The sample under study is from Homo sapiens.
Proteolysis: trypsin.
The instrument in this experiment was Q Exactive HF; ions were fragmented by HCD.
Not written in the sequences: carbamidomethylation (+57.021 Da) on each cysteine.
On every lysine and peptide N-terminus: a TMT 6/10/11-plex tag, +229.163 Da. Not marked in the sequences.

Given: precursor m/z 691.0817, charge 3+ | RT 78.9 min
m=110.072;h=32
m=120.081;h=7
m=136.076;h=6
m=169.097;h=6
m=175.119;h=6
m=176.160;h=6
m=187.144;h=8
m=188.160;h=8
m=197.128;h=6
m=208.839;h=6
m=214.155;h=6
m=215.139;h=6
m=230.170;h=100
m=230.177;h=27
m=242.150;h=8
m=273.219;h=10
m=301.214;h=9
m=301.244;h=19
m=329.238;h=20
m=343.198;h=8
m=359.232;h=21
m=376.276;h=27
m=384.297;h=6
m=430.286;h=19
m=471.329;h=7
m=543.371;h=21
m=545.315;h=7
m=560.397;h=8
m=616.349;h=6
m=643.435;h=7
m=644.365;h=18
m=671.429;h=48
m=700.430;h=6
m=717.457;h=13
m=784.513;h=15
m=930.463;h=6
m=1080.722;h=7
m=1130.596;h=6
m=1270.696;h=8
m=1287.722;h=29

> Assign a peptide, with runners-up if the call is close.
VTLQIPASSLDANRK - 99%

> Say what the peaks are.
169.097 [internal-PA], 187.144 [internal-TL-CO], 197.128 [internal-TL-H2O], 214.155 [internal-LQ-CO], 215.139 [internal-TL], 230.170 [tag ion], 242.150 [internal-LQ], 301.244 [a1+], 329.238 [b1+], 343.198 [internal-TLQ], 359.232 [y4++], 376.276 [y1+], 430.286 [b2+], 543.371 [b3+], 643.435 [a4+], 644.365 [y10++], 671.429 [b4+], 700.430 [y4-NH3+], 717.457 [y4+], 784.513 [b5+], 1270.696 [y10-NH3+], 1287.722 [y10+]

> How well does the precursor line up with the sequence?
Taking 691.0807 as the calculated m/z, the error equals +1.4 ppm.

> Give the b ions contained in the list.
b1, b2, b3, b4 and b5.

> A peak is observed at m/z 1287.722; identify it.
The ion y10+ gives the peak at m/z 1287.722; it corresponds to the last 10 residues (PASSLDANRK), charge 1+.